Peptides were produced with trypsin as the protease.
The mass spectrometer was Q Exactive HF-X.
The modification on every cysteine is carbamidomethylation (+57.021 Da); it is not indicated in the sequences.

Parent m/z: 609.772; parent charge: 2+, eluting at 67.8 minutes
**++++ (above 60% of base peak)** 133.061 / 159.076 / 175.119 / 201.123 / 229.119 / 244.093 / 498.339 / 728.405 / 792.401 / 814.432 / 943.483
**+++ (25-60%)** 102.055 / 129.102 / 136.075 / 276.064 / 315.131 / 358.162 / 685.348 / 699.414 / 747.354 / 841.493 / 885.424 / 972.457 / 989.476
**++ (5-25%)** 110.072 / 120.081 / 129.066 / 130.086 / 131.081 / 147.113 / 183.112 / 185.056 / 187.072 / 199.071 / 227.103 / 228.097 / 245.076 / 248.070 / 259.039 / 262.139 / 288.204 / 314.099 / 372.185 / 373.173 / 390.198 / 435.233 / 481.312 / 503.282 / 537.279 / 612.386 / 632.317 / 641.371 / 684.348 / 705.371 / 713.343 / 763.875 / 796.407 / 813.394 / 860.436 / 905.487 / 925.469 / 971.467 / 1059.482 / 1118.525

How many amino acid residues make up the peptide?
Peptide length = 10 residues.

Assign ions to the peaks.
175.12 y1 +R | 288.20 y2 +I | 498.34 y4 +PL | 612.39 y5 +N | 699.41 y6 +S | 943.48 y8 +ED | 276.06 b2 +DC | 481.31 y4-NH3 | 925.47 y8-H2O | 248.07 a2 | 102.06 immonium E

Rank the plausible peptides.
{"DCEDSNPLIR": 0.99}

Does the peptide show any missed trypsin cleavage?
Missed sites: 0.

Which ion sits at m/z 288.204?
The peak at m/z 288.204 comes from y2, that is, the last 2 residues (IR), charge 1+.